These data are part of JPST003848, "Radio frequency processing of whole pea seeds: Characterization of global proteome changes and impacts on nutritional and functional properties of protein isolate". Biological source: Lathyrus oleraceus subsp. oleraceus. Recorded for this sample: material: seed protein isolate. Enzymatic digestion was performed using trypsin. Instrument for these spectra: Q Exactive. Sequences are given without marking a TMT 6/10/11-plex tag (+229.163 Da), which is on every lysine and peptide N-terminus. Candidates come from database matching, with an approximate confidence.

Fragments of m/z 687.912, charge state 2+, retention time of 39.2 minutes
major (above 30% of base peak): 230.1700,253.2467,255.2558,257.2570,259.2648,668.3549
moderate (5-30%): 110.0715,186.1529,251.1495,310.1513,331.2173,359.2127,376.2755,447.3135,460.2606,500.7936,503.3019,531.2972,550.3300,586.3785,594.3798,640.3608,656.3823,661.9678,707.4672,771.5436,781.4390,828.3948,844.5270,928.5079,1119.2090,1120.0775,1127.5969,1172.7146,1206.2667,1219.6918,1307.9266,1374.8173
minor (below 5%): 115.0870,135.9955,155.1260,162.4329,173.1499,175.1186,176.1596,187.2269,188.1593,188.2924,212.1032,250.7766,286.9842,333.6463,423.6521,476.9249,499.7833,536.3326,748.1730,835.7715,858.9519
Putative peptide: ETAHLFAK, probability 0.99
PTMs: only the fixed ones
Chemical formula: C58[13C]8H105N13[15N]2O16
Theoretical neutral mass: 1373.8073 Da
Matched intensity: 42%
Cleavages seen: 7 of 7
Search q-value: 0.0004
Species: Pisum sativum
Neutral mass: 1373.809 Da
Stretches of unproven order: none
Interpreted peaks: 230.1700 = whole tag | 668.3549 = b4 | 594.3798 = y3 | 1374.8173 = parent | 531.2972 = b3 | 707.4672 = y4 | 376.2755 = y1 | 460.2606 = b2 | 640.3608 = a4 | 331.2173 = a1 | 781.4390 = b5 | 447.3135 = y2 | 928.5079 = b6 | 359.2127 = b1 | 110.0715 = immonium H | 310.1513 = internal TAH | 503.3019 = a3 | 844.5270 = y5